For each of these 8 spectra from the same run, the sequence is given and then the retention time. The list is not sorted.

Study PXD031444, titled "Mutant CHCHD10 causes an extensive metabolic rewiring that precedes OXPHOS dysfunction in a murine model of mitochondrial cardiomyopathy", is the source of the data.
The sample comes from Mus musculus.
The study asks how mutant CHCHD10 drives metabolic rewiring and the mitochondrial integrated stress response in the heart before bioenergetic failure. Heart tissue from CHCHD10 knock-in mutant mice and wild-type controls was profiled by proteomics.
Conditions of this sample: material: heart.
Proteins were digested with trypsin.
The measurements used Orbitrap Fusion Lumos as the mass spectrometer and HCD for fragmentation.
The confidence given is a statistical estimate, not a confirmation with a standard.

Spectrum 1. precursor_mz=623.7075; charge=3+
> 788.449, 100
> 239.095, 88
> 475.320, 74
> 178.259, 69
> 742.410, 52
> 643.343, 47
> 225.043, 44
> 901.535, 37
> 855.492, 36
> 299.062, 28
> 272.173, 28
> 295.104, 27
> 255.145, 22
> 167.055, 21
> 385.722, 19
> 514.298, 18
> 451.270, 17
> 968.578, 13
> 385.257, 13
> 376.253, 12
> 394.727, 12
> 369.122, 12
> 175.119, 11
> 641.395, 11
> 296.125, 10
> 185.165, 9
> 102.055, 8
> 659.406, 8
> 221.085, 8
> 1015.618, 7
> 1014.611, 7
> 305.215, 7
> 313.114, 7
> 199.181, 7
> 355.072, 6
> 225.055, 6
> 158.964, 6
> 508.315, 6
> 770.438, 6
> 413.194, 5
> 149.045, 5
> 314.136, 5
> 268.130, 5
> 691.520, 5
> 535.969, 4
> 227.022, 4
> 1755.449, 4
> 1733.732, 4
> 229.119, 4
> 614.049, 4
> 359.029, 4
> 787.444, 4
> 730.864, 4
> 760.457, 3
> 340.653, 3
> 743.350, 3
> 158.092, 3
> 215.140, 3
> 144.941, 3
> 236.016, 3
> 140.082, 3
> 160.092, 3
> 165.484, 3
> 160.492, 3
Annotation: 175.12 [y1] | 272.17 [y2] | 385.26 [y3] | 514.30 [y4] | 643.34 [y5] | 742.41 [y6] | 855.49 [y7] | 968.58 [y8] | 376.25 [b1] | 475.32 [b2] | 659.41 [b4] | 788.45 [b5] | 901.54 [b6] | 1014.61 [b7] | 158.09 [y1-17] | 255.15 [y2-17] | 641.40 [b4-18] | 770.44 [b5-18] | 760.46 [a5] | 229.12 [int VE] | 296.13 [int PSE-18] | 314.14 [int PSE] | 102.06 [immonium E] | 305.22 [whole tag] | 1015.62 [b7 isotope]
Hits:
  [TMTpro]-AVPSELLLVEEIPR (confidence 0.99)
RT (min): 96.9

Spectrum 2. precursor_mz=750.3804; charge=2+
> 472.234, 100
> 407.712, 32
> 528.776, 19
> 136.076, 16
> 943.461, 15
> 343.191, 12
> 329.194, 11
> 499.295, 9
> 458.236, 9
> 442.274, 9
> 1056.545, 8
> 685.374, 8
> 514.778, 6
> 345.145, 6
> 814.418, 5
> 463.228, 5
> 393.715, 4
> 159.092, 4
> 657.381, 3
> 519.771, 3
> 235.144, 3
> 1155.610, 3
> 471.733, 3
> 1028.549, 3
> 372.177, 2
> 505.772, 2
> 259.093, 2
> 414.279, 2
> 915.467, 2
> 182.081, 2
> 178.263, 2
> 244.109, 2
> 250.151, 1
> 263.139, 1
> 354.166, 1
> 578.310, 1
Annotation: 182.08 [y1] | 345.15 [y2] | 442.27 [b1] | 499.30 [b2] | 685.37 [b3] | 814.42 [b4] | 407.71 [b4^2+] | 943.46 [b5] | 472.23 [b5^2+] | 1056.55 [b6] | 528.78 [b6^2+] | 1155.61 [b7] | 578.31 [b7^2+] | 463.23 [b5-18^2+] | 519.77 [b6-18^2+] | 414.28 [a1] | 657.38 [a3] | 915.47 [a5] | 1028.55 [a6] | 235.14 [int VY-28] | 244.11 [int GW] | 259.09 [int EE] | 263.14 [int VY] | 354.17 [int EEL-18] | 372.18 [int EEL] | 136.08 [immonium Y] | 159.09 [immonium W]
Hits:
  [TMTpro]-HGWEELVYY (confidence 0.99)
RT (min): 74.8

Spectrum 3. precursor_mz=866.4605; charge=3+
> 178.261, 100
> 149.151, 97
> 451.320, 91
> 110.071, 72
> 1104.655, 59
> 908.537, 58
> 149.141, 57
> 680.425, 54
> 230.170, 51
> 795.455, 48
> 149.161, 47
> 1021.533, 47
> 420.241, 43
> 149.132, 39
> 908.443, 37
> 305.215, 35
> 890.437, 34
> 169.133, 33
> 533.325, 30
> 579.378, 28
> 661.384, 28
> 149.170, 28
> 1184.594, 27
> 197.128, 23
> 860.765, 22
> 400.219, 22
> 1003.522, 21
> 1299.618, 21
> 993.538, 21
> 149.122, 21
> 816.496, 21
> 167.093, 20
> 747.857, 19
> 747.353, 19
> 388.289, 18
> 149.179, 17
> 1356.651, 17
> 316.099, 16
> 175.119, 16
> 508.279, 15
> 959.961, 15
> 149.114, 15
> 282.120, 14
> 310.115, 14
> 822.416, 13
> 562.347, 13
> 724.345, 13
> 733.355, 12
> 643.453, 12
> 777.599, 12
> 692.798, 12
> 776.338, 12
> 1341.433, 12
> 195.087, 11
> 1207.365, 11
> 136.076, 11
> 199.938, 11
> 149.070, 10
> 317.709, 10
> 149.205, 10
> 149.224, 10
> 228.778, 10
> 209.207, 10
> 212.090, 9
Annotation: 451.32 [y1] | 579.38 [y2] | 680.43 [y3] | 795.46 [y4] | 908.54 [y5] | 1104.66 [y7] | 420.24 [b1] | 533.33 [b2] | 661.38 [b3] | 908.44 [b5] | 1021.53 [b6] | 1184.59 [b7] | 1299.62 [b8] | 1356.65 [b9] | 747.35 [b10^2+] | 562.35 [y2-17] | 890.44 [b5-18] | 1003.52 [b6-18] | 993.54 [a6] | 167.09 [int GH-28] | 169.13 [int PV-28] | 195.09 [int GH] | 197.13 [int PV] | 310.12 [int N[Deamidated]GH] | 110.07 [immonium H] | 136.08 [immonium Y] | 305.22 [whole tag] | 747.86 [b10^2+ isotope]
Hits:
  [TMTpro]-DLQC[Carbamidomethyl]SLYN[Deamidated]GHPVLDTQK[TMTpro] (confidence 0.98)
RT (min): 56.9

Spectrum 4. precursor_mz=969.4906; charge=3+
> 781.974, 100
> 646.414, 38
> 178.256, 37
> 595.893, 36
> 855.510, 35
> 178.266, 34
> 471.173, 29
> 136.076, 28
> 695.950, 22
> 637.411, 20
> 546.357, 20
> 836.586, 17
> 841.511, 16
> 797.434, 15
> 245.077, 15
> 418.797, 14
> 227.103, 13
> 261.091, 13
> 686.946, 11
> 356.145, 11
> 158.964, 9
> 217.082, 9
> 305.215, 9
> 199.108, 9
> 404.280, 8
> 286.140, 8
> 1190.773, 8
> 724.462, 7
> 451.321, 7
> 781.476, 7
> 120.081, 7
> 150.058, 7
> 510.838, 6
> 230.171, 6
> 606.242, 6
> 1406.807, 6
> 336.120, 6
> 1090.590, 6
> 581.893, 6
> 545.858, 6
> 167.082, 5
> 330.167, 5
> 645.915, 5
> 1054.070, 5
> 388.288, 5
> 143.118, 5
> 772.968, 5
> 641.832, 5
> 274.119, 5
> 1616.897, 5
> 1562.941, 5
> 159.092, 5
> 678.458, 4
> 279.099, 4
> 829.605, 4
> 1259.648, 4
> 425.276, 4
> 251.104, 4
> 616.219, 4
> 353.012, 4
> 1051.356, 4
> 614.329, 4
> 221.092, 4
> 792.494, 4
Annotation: 150.06 [y1] | 279.10 [y2] | 404.28 [b1] | 836.59 [b2] | 418.80 [b2^2+] | 510.84 [b4^2+] | 546.36 [b5^2+] | 1190.77 [b6] | 595.89 [b6^2+] | 646.41 [b7^2+] | 695.95 [b8^2+] | 724.46 [b9^2+] | 1562.94 [b10] | 781.97 [b10^2+] | 855.51 [b11^2+] | 1090.59 [b15^2+] | 261.09 [y2-18] | 637.41 [b7-18^2+] | 686.95 [b8-18^2+] | 772.97 [b10-18^2+] | 199.11 [int PE-28] | 217.08 [int ED-28] | 221.09 [int YG] | 227.10 [int PE] | 245.08 [int ED] | 286.14 [int GLD] | 336.12 [int DYG] | 356.15 [int PEE] | 471.17 [int PEED] | 120.08 [immonium F] | 136.08 [immonium Y] | 305.22 [whole tag]
Hits:
  [TMTpro]-VK[TMTpro]PSAVTVGDFPEEDYGLDEM (confidence 0.99)
RT (min): 84.7

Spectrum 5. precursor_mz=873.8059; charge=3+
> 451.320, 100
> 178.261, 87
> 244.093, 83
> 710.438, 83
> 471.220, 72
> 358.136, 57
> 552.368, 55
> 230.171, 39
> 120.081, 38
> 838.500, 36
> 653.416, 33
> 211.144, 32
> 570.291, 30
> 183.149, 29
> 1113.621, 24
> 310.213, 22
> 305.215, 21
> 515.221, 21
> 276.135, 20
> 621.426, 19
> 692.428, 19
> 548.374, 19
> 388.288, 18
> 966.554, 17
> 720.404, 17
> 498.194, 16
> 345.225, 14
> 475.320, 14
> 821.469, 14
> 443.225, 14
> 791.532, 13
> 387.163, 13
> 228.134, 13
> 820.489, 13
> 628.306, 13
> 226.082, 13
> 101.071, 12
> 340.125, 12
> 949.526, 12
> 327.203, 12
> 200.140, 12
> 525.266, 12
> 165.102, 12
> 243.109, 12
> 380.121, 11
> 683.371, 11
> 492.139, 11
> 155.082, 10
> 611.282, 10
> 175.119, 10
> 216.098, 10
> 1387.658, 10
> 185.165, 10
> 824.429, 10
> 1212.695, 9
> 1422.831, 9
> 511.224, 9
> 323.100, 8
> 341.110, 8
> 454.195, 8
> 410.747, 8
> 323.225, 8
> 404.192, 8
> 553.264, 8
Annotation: 451.32 [y1] | 552.37 [y2] | 653.42 [y3] | 710.44 [y4] | 838.50 [y5] | 966.55 [y6] | 1113.62 [y7] | 1212.70 [y8] | 1422.83 [y10] | 244.09 [b2] | 358.14 [b3] | 471.22 [b4] | 570.29 [b5] | 683.37 [b6] | 692.43 [y4-18] | 820.49 [y5-18] | 821.47 [y5-17] | 410.75 [y5-18^2+] | 949.53 [y6-17] | 226.08 [b2-18] | 340.13 [b3-18] | 341.11 [b3-17] | 454.20 [b4-17] | 553.26 [b5-17] | 216.10 [a2] | 443.23 [a4] | 183.15 [int PI-28] | 200.14 [int NL-28] | 211.14 [int PI] | 228.13 [int NL] | 243.11 [int NQ] | 276.14 [int FQ] | 310.21 [int PIV] | 327.20 [int NLV] | 387.16 [int TGNN] | 404.19 [int FQQ] | 101.07 [immonium Q] | 120.08 [immonium F] | 305.22 [whole tag]
Hits:
  NENLVITGNNQPIVFQQGTTK[TMTpro] (confidence 0.99)
RT (min): 63.6

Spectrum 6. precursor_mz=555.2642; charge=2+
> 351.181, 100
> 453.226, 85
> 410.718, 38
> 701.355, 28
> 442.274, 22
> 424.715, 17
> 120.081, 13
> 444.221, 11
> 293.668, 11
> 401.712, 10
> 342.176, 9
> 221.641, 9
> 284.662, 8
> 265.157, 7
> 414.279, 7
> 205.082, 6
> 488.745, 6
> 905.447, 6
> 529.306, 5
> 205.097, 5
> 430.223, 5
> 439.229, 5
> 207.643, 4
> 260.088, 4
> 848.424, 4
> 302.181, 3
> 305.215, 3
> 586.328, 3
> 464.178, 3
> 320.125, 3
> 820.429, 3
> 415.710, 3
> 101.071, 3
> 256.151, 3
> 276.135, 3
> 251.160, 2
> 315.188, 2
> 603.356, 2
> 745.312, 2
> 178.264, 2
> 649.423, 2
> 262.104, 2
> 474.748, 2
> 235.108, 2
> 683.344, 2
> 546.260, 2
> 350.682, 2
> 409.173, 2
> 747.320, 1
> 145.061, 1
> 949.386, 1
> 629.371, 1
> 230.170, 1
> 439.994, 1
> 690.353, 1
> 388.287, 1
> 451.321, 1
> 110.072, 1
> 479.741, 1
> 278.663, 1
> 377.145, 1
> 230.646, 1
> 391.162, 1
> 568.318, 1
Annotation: 205.08 [y2] | 262.10 [y3] | 409.17 [y4] | 442.27 [b1] | 529.31 [b2] | 586.33 [b3] | 701.36 [b4] | 351.18 [b4^2+] | 848.42 [b5] | 424.72 [b5^2+] | 905.45 [b6] | 453.23 [b6^2+] | 488.75 [b7^2+] | 391.16 [y4-18] | 568.32 [b3-18] | 683.34 [b4-18] | 342.18 [b4-18^2+] | 415.71 [b5-18^2+] | 444.22 [b6-18^2+] | 479.74 [b7-18^2+] | 414.28 [a1] | 820.43 [a5] | 546.26 [precursor-18^2+] | 145.06 [int SG] | 205.10 [int FG] | 260.09 [int SGD] | 276.14 [int FGA] | 320.13 [int GDF] | 377.15 [int GDFG] | 110.07 [immonium H] | 120.08 [immonium F] | 305.22 [whole tag]
Hits:
  [TMTpro]-HSGDFGAD (confidence 0.99)
RT (min): 16.3

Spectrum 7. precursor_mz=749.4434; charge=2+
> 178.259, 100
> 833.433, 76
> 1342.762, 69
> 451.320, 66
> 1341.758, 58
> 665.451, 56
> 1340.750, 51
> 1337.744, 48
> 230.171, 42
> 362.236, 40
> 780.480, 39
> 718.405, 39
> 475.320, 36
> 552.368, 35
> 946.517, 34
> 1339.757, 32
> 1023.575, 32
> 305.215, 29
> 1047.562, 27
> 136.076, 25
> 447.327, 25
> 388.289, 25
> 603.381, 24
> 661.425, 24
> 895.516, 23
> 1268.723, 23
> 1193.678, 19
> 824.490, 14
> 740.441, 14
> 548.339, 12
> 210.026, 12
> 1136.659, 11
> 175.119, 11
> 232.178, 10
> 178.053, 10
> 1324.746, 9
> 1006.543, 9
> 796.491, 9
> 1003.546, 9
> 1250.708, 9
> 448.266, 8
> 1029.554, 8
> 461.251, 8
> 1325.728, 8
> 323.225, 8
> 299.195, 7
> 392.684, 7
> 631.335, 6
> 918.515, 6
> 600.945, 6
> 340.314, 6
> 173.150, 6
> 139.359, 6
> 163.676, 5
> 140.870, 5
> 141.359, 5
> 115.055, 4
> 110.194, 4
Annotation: 451.32 [y1] | 552.37 [y2] | 665.45 [y3] | 780.48 [y4] | 1136.66 [y7] | 362.24 [b1] | 475.32 [b2] | 603.38 [b3] | 718.41 [b4] | 833.43 [b5] | 946.52 [b6] | 1047.56 [b7] | 1006.54 [y6-17] | 1029.55 [b7-18] | 447.33 [a2] | 740.44 [precursor-18^2+] | 305.22 [whole tag]
Hits:
  [TMTpro]-GIQN[Deamidated]DLTK[TMTpro] (confidence 0.99)
RT (min): 45.9

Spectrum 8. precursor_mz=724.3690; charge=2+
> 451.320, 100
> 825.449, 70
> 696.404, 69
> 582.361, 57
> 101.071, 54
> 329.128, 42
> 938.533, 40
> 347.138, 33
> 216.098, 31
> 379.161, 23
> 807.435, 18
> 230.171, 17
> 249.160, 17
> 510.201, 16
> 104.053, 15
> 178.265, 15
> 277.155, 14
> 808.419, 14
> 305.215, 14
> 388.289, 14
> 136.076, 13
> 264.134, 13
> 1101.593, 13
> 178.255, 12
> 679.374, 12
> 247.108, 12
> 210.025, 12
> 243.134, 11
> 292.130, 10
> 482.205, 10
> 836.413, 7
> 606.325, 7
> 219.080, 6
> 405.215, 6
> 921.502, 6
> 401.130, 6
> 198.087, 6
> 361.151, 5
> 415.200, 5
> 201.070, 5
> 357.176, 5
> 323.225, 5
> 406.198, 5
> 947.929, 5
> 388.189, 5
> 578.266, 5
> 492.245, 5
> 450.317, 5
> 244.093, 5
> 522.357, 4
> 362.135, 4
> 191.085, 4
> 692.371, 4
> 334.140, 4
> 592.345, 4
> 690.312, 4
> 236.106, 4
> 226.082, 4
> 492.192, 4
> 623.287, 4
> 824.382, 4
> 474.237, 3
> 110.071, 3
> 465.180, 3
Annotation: 451.32 [y1] | 582.36 [y2] | 696.40 [y3] | 825.45 [y4] | 938.53 [y5] | 1101.59 [y6] | 219.08 [b2] | 347.14 [b3] | 510.20 [b4] | 623.29 [b5] | 679.37 [y3-17] | 807.44 [y4-18] | 808.42 [y4-17] | 921.50 [y5-17] | 606.33 [y7-18^2+] | 201.07 [b2-18] | 329.13 [b3-18] | 492.19 [b4-18] | 191.09 [a2] | 482.21 [a4] | 198.09 [int SQ-18] | 216.10 [int SQ] | 226.08 [int EN-18] | 243.13 [int LE] | 244.09 [int EN] | 249.16 [int YL-28] | 264.13 [int QY-28] | 277.16 [int YL] | 292.13 [int QY] | 357.18 [int LEN] | 361.15 [int SQY-18] | 379.16 [int SQY] | 388.19 [int YLE-18] | 405.22 [int QYL] | 406.20 [int YLE] | 492.25 [int SQYL] | 101.07 [immonium Q] | 104.05 [immonium M] | 136.08 [immonium Y] | 305.22 [whole tag]
Hits:
  MSQYLENMK[TMTpro] (confidence 0.99)
RT (min): 43.0